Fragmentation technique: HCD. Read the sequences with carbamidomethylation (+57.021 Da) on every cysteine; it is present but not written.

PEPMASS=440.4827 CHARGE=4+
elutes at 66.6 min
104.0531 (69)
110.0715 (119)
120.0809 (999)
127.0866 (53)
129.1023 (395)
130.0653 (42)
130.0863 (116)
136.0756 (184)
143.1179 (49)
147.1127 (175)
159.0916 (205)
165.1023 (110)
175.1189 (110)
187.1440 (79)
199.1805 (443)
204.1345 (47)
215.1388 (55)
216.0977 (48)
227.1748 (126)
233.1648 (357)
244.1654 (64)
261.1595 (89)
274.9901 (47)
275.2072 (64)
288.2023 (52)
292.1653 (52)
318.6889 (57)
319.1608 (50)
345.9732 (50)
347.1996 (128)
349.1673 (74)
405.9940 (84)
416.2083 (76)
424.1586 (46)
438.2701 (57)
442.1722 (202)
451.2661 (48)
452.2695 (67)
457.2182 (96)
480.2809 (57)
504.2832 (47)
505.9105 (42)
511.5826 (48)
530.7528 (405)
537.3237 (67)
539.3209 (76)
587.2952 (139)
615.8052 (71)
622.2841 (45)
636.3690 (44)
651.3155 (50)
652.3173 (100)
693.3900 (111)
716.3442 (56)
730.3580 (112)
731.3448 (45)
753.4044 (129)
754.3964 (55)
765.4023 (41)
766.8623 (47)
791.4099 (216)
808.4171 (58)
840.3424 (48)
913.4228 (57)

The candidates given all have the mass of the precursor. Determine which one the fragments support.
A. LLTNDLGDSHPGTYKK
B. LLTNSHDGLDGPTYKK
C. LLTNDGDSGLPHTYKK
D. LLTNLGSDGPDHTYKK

LLTNSHDGLDGPTYKK (B). Series b and y, matched ions: 10 for A, 14 for B, 8 for C and 10 for D.

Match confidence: confident
Peaks accounted for: 147.1127 = y1, 275.2072 = y2, 438.2701 = y3, 539.3209 = y4, 636.3690 = y5, 318.6889 = y5^2, 693.3900 = y6, 347.1996 = y6^2, 808.4171 = y7, 615.8052 = y11^2, 716.3442 = y13^2, 766.8623 = y14^2, 511.5826 = y14^3, 227.1748 = b2, 129.1023 = y1-18, 130.0863 = y1-17, 261.1595 = y4-18^2, 652.3173 = b13-18^2, 199.1805 = a2, 110.0715 = imm(H), 136.0756 = imm(Y)